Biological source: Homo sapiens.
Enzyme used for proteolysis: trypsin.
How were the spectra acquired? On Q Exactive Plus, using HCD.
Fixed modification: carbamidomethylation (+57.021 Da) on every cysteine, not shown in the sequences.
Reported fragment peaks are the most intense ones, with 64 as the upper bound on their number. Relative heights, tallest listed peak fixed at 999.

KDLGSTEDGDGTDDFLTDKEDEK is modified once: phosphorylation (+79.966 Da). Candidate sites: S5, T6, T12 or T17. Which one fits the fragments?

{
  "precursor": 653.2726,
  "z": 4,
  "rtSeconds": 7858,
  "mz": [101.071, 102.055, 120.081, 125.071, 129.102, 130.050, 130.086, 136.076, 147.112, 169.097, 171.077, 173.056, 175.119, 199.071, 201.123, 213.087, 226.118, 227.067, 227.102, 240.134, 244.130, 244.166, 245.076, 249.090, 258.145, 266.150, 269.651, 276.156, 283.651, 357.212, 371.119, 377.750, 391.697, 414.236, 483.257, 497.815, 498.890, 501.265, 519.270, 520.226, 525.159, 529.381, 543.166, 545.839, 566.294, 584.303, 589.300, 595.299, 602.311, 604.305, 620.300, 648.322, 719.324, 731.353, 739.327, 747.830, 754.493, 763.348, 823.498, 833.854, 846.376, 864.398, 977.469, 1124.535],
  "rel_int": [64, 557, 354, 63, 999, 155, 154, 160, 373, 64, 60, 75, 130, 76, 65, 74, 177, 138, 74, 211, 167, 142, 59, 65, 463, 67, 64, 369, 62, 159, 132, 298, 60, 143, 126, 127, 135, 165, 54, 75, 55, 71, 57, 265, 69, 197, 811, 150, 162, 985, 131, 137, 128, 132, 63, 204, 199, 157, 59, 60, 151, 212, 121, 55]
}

The modification sits at T12, so the peptide is KDLGSTEDGDGT(ph)DDFLTDKEDEK. y10(2+) at 620.300, y7 at 864.398 and y8 at 977.469 can be explained by T12 but not by T17. ion(s): b6 at 602.311 and b7 at 731.353 | fits: T12 | does not fit: T6. A fit to b5 at 501.265, b6 at 602.311 and b7 at 731.353 is obtained with T12 and not with S5.

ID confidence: confident
Assigned peaks: immonium E (102.055), immonium F (120.081), y1-H2O (129.102), y1-NH3 (130.086), y1 (147.112), int DG (173.056), b2-H2O (226.118), int ED-H2O (227.067), b2-NH3 (227.102), b2 (244.130), int ED (245.076), y2-H2O (258.145), y2 (276.156), b3 (357.212), b4 (414.236), b5-H2O (483.257), b5 (501.265), y4 (520.226), b6-H2O (584.303), b6 (602.311), y10(2+) (620.300), y5 (648.322), y12-H3PO4(2+) (719.324), b7 (731.353), y13-H3PO4(2+) (747.830), y6 (763.348), y15-H3PO4(2+) (833.854), b8 (846.376), y7 (864.398), y8 (977.469), y9 (1124.535)